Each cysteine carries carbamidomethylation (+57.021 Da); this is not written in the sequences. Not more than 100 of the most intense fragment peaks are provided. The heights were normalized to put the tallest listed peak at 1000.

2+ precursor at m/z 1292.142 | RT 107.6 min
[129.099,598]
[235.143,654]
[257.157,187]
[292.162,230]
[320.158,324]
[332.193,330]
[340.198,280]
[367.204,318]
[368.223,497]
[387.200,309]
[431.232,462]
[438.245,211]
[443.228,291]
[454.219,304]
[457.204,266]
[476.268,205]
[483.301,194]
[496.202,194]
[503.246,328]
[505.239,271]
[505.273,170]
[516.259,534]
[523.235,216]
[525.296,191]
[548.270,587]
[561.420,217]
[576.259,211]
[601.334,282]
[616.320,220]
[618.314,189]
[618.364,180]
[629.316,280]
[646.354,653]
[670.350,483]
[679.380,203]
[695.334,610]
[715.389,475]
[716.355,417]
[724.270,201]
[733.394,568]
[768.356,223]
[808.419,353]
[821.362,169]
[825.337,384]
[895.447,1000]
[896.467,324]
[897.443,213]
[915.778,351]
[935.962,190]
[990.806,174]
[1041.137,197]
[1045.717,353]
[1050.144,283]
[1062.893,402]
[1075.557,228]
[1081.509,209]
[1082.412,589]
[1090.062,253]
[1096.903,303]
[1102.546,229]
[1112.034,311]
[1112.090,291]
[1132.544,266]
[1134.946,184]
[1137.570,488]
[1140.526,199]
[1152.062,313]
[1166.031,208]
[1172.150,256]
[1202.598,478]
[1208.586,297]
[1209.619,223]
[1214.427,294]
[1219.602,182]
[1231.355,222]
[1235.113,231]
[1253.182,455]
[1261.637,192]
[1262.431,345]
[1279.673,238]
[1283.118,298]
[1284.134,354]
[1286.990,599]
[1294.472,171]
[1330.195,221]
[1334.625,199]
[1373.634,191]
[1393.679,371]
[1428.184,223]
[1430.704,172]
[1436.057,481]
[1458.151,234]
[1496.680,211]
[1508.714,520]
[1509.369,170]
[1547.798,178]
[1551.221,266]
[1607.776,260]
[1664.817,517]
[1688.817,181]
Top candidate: VYVGNLSWGVDNAALESLFSEQGK
Confidence: confident
Modified residues: none
Elemental formula: C116H175N29O38
Monoisotopic mass: 2582.2653 Da
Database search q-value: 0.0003
Source protein: 29 kDa ribonucleoprotein B (L484_024380, W9S7Q1)
Residues: 214-237
Fragment annotation: 235.143: a2+; 320.158: int(YVG); 332.193: y3+; 387.200: int(LSW); 443.228: y4-H2O+; 548.270: y5+; 618.364: a6+; 646.354: b6+; 695.334: y6+; 715.389: b7-H2O+; 716.355: b7-NH3+; 733.394: b7+; 808.419: y7+; 895.447: y8+; 1075.557: b10+; 1102.546: y21-H2O++; 1137.570: y10+; 1152.062: y22-H2O++; 1261.637: y12-H2O+; 1279.673: y12+; 1283.118: parent-H2O++; 1393.679: y13+; 1508.714: y14+; 1607.776: y15+; 1664.817: y16+; 1688.817: b16+

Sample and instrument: Source species: Morus alba. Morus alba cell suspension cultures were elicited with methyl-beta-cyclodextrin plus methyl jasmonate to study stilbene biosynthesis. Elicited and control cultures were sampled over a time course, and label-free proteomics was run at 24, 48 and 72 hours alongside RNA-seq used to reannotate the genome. Sample details: material: suspension culture cells; extract: total protein, phenol extraction, tryptic digest. The digest was prepared with trypsin. Note that the data were acquired on 6550 iFunnel Q-TOF LC/MS with CID fragmentation.